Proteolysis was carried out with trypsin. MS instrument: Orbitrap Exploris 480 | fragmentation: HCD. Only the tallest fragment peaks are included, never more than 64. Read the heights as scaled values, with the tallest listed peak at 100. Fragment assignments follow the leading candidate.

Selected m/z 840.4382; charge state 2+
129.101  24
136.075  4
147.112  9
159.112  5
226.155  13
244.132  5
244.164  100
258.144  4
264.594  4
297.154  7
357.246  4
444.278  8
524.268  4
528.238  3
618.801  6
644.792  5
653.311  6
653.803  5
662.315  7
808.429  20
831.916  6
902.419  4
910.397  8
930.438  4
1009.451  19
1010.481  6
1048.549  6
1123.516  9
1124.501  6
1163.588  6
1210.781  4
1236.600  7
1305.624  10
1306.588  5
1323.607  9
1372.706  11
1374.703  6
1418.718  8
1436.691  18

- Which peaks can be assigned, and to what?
  244.164: y2, 129.101: y1-H2O, 808.429: precursor-CH4SO++, 1009.451: b8, 1436.691: b12, 226.155: y2-H2O, 1372.706: b12-CH4SO, 1305.624: b11-H2O, 1123.516: b9, 1323.607: b11, 147.112: y1, 910.397: b7, 1418.718: b12-H2O, 444.278: y4, 1236.600: b10, 662.315: b11++, 831.916: precursor-NH3++, 1048.549: y9, 618.801: b10++, 1163.588: y10, 653.311: b11-H2O++, 1306.588: b11-NH3, 653.803: b11-NH3++, 136.075: immonium Y, 357.246: y3

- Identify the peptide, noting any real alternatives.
  KLM[Oxidation]QDYDVNISIPK
Confidence: very strong, 99%

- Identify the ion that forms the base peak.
  The peak at m/z 244.164 comes from y2, that is, the last 2 residues (PK), charge 1+.

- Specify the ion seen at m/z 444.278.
  Ion: y4. m/z: 444.278. Corresponds to the last 4 residues (SIPK), charge 1+.

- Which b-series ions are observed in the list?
  b7, b8, b9, b10, b11 and b12.